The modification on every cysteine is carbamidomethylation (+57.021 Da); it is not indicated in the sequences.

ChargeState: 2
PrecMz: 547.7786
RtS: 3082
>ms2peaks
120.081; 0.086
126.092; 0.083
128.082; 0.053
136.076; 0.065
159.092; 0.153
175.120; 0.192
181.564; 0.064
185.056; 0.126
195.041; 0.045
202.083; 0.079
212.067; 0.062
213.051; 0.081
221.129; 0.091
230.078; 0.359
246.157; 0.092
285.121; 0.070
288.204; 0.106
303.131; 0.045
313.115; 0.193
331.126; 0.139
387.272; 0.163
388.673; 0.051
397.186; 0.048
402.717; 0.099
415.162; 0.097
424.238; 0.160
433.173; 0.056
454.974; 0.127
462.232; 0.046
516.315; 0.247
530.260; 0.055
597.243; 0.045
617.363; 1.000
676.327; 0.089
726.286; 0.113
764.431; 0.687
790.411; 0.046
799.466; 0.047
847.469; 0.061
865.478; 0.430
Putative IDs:
  DNTFTEVLR	confident, 99%
Mods: none
Molecular formula: C47H75N13O17
Error: +2.1 ppm
Bonds covered: 7 of 8
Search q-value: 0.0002
From protein: Protein CAF40 (CAF40, P53829)
Position in protein: 344-352
Order taken from the database: D1-N2
Annotation:
y1+: 175.120
y2+: 288.204
y3+: 387.272
y4+: 516.315
y5+: 617.363
y6+: 764.431
y7+: 865.478
b2+: 230.078
b3+: 331.126
y7-H2O+: 847.469
y7-H2O++: 424.238
b2-H2O+: 212.067
b2-NH3+: 213.051
b3-H2O+: 313.115
a2+: 202.083
a3+: 303.131
immonium F: 120.081

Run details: The biological material was derived from Saccharomyces cerevisiae. The sample: material: cells; medium: medium lacking leucine and uracil. The peptides come from proteins digested with trypsin. MS instrument: Orbitrap Eclipse | fragmentation: HCD.